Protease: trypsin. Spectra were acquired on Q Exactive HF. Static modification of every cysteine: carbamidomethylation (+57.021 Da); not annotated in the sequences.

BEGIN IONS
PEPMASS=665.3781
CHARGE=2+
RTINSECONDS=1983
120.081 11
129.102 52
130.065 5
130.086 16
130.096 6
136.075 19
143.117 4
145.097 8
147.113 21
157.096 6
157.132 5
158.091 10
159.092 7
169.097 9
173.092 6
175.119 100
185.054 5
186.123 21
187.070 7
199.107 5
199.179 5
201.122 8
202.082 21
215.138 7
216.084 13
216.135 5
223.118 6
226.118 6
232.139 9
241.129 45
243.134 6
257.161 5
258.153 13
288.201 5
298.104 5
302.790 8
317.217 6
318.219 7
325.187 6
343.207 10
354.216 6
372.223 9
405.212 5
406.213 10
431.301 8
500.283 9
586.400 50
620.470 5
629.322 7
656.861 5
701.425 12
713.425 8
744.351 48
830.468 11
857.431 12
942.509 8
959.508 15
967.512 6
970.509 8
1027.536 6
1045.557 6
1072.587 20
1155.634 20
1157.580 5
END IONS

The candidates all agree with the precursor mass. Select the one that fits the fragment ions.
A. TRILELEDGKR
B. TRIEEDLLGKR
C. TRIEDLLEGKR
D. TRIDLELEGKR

Chosen: B (TRIEEDLLGKR). Counting the matched b and y ions gives 7 for A, 14 for B, 9 for C and 7 for D.

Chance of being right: 99%
What each peak is:
- y1-17, 158.091
- y1, 175.119
- int(GK), 186.123
- int(IE-28), 215.138
- b2-17, 241.129
- int(IE), 243.134
- b2, 258.153
- y3-17, 343.207
- b3-17, 354.216
- b4, 500.283
- y5, 586.400
- b5, 629.322
- p-17^2, 656.861
- y6, 701.425
- b6, 744.351
- y7, 830.468
- b7, 857.431
- y8, 959.508
- b8, 970.509
- b9, 1027.536
- y9, 1072.587
- b10, 1155.634